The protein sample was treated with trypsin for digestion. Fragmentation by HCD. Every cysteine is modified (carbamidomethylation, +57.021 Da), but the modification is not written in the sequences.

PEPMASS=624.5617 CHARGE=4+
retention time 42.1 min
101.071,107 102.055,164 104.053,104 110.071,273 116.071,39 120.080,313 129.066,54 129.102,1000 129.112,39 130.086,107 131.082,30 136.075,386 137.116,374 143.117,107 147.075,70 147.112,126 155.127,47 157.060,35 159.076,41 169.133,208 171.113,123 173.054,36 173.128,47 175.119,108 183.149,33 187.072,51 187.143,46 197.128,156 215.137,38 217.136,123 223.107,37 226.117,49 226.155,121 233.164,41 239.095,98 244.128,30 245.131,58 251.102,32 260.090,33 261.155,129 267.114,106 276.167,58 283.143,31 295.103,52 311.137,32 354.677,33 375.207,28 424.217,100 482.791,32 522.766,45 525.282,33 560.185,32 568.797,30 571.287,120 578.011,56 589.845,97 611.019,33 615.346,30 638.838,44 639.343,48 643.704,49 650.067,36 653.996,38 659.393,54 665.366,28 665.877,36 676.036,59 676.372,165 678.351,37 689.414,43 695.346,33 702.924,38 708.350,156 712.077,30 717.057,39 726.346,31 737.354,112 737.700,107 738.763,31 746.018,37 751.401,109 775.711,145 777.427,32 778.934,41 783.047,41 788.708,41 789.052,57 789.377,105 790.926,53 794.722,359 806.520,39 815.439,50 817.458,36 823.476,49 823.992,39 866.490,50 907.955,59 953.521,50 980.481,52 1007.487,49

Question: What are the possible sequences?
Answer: {"IGN[Deamidated]SYFKEEKYKDAIHFYNK": "95%"}

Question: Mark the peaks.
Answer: 147.112 y1; 261.155 y2; 131.082 y2^2; 424.217 y3; 571.287 y4; 708.350 y5; 354.677 y5^2; 1007.487 y8; 653.996 y15^3; 737.354 y17^3; 775.711 y18^3; 794.722 y19^3; 171.113 b2; 129.102 y1-H2O; 130.086 y1-NH3; 244.128 y2-NH3; 143.117 a2; 260.090 GN[Deamidated]S internal; 102.055 imm(E); 110.071 imm(H); 120.080 imm(F); 136.075 imm(Y)

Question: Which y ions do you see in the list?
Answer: y1, y2, y3, y4, y5, y8, y15, y17, y18 and y19.

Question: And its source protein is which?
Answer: Stress-induced-phosphoprotein 1 (STIP1, P31948), residues 306 to 325.

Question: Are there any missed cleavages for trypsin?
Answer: The enzyme failed to cut after K7, K10 and K12, giving a count of 3.

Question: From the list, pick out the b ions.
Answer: b2.